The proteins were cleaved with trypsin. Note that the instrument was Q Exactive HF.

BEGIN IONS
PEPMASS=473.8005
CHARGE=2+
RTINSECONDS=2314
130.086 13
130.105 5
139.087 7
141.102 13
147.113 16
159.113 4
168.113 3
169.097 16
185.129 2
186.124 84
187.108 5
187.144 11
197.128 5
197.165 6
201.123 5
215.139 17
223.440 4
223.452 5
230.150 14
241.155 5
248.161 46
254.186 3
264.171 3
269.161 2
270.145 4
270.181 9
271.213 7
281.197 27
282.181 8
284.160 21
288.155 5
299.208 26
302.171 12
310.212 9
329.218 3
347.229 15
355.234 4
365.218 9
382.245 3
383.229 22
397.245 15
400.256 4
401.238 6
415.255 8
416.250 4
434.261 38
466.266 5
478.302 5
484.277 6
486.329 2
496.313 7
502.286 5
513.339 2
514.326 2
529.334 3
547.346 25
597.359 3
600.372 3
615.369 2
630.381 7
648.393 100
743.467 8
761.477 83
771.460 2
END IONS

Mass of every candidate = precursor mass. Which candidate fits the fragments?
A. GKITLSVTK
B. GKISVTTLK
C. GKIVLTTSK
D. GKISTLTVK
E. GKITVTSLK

It is A, GKITLSVTK. Compare the matched b and y ions: 12 for A, 5 for B, 5 for C, 7 for D and 9 for E.

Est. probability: 99%
Peak labels: 130.086 (y1-NH3); 147.113 (y1); 159.113 (int(SV-CO)); 168.113 (b2-H2O); 169.097 (b2-NH3); 186.124 (b2); 187.108 (int(SV)); 187.144 (int(IT-CO)); 197.128 (int(IT-H2O)); 201.123 (int(LS)); 215.139 (int(IT)); 230.150 (y2-H2O); 248.161 (y2); 270.145 (int(SVT-H2O)); 271.213 (a3); 281.197 (b3-H2O); 282.181 (b3-NH3); 284.160 (int(TLS-H2O)); 288.155 (int(SVT)); 299.208 (b3); 302.171 (int(TLS)); 329.218 (y3-H2O); 347.229 (y3); 382.245 (b4-H2O); 383.229 (b4-NH3); 400.256 (b4); 401.238 (int(TLSV)); 415.255 (int(ITLS)); 416.250 (y4-H2O); 434.261 (y4); 496.313 (b5-NH3); 513.339 (b5); 529.334 (y5-H2O); 547.346 (y5); 600.372 (b6); 630.381 (y6-H2O); 648.393 (y6); 743.467 (y7-H2O); 761.477 (y7)